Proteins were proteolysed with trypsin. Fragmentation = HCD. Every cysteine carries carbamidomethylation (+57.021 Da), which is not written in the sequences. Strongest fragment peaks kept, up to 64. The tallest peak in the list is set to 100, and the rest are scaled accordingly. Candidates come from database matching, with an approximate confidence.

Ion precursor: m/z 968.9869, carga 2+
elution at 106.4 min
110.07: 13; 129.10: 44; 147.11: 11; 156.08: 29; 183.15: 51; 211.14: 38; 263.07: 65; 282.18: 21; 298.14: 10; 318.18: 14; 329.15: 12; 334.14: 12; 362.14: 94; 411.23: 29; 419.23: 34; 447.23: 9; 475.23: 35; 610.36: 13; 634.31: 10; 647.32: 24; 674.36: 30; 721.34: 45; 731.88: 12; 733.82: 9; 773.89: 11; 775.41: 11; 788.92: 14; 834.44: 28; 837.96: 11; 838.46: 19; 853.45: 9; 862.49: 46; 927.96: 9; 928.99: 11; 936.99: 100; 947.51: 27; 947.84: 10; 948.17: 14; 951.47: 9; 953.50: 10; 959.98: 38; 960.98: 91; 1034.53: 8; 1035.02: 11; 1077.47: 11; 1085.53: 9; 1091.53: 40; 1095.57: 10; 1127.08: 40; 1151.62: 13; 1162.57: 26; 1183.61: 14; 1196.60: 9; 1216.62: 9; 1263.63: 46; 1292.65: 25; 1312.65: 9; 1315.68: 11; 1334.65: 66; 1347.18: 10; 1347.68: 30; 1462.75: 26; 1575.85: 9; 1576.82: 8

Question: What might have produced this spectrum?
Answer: M[+15.9949]DVLKATAEQISSQTGNK, 0.99

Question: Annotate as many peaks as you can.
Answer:
* 147.11 = y1+
* 318.18 = y3+
* 419.23 = y4+
* 634.31 = y6+
* 721.34 = y7+
* 834.44 = y8+
* 1091.53 = y10+
* 1162.57 = y11+
* 1263.63 = y12+
* 1334.65 = y13+
* 1462.75 = y14+
* 731.88 = y14++
* 1575.85 = y15+
* 837.96 = y16++
* 263.07 = b2+
* 362.14 = b3+
* 475.23 = b4+
* 674.36 = b6+
* 775.41 = b7+
* 1216.62 = b11+
* 129.10 = y1-H2O+
* 298.14 = b3-CH4SO+
* 411.23 = b4-CH4SO+
* 610.36 = b6-CH4SO+
* 1085.53 = b10-H2O+
* 334.14 = a3+
* 447.23 = a4+
* 936.99 = p-CH4SO++
* 959.98 = p-H2O++
* 329.15 = internal-AEQ
* 838.46 = y16++ M+1